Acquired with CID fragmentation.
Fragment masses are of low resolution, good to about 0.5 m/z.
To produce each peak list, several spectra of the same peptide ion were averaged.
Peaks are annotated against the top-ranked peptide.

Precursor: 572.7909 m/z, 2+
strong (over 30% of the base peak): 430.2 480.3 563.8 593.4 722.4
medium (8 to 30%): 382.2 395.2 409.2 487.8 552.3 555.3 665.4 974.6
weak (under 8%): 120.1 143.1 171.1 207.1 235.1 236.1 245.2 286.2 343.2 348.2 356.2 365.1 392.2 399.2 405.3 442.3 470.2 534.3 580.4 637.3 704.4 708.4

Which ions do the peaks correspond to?
imm F = 120.1; a2 = 143.1; b2 = 171.1; y2-NH3 = 245.2; b3 = 286.2; y3-NH3 = 392.2; a4 = 395.2; b4-H2O = 405.3; y3 = 409.2; y7 2+ = 430.2; b8 2+ = 442.3; y4 = 480.3; y8 2+ = 487.8; b5-H2O = 534.3; b5 = 552.3; precursor-H2O 2+ = 563.8; y5 = 593.4; a6 = 637.3; b6 = 665.4; y6-H2O = 704.4; a7 = 708.4; y6 = 722.4; y8 = 974.6

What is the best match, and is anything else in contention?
{"GLDHELAFSR": "99%"}

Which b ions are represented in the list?
b2, b3, b5, b6 and b8.

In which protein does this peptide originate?
Sigma non-opioid intracellular receptor 1 (Sigmar1, Q9R0C9), residues 51 to 60.